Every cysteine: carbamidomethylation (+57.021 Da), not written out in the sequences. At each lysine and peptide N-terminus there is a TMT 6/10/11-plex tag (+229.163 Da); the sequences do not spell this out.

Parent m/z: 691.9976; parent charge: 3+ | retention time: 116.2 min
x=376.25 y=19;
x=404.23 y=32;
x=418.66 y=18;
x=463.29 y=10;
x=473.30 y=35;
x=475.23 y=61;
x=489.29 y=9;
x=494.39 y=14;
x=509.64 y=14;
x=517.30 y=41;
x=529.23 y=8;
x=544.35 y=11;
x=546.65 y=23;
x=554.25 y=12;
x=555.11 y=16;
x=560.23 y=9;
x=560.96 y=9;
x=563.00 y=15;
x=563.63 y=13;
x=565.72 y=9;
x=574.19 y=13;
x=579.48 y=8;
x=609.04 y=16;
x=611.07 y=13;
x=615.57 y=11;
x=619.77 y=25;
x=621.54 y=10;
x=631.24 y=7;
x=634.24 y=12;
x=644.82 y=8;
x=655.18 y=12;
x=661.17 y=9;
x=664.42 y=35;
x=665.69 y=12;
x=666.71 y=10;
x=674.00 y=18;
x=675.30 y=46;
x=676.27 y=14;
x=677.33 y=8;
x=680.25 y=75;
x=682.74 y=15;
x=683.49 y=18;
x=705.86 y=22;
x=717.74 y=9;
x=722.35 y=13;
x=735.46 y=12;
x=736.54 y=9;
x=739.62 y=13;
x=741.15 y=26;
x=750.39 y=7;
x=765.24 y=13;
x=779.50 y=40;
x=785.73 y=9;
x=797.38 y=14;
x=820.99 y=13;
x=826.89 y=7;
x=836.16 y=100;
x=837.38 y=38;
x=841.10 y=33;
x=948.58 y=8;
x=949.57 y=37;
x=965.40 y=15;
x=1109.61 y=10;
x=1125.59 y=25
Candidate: SATAEFLCEN(+0.98)GFINDR (highly likely)
PTMs: deamidation on N10
Elemental formula: C86[13C]4H137N22[15N]O31S
Error: +1.6 ppm
Source protein: NADH:flavin oxidoreductase (PAPYR_9173, A0ABQ8UEL7)
Location: 132-147
Protein's organism: Paratrimastix pyriformis
Observed mass: 2072.971 Da
Assigned peaks:
404.23: y3
517.30: y4
664.42: y5
965.40: y8
1125.59: y9
563.63: y9(2+)
489.29: b3
560.23: b4
949.57: b7
1109.61: b8
705.86: b11(2+)
779.50: b12(2+)
836.16: b13(2+)
826.89: b13-H2O(2+)
619.77: y10(2+) or b9(2+)

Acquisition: The sample derives from Paratrimastix pyriformis. The sample: material: cells; tmt channels: differential centrifugation subcellular fractions (LOPIT). The digestion used trypsin. Mass spectrometer Orbitrap Fusion, fragmentation CID. MS2 resolution: low (0.5 m/z tolerance).